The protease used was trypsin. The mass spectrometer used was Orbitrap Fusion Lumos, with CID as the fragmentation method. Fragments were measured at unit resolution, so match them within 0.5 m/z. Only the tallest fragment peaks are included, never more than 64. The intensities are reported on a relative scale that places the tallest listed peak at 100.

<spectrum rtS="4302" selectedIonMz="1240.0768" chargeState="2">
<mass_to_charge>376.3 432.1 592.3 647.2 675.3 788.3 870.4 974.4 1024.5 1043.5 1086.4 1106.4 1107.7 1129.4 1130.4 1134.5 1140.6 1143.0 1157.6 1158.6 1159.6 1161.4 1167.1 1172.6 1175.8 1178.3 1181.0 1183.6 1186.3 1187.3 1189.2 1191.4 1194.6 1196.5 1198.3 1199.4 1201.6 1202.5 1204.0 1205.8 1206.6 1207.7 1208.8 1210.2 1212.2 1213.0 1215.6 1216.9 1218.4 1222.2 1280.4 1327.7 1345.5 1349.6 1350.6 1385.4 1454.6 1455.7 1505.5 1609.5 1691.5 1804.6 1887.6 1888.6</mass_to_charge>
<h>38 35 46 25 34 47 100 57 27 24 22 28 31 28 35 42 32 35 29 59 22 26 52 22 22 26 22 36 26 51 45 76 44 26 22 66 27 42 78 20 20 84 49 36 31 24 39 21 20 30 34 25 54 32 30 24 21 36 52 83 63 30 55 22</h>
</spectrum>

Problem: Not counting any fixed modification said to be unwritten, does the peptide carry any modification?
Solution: Yes. Present: a TMT 6/10/11-plex tag on the N-terminus, carbamidomethylation on C7 and a TMT 6/10/11-plex tag on K17.

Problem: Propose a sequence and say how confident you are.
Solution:
- [+229.1629]-SDGWLWC[+57.0215]GTTTDYDTDK[+229.1629] [0.99]

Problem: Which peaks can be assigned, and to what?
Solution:
870.4,y5
1609.5,b12
1191.4,b8
1691.5,y12
974.4,b6
1887.6,b14
1345.5,y10
1505.5,y11
1187.3,y8
788.3,b5
592.3,y3
1134.5,b7
376.3,y1
432.1,b2
675.3,b4
1804.6,y13
1106.4,a7
1024.5,y15(2+)
647.2,a4
1086.4,y7
1888.6,b14 M+1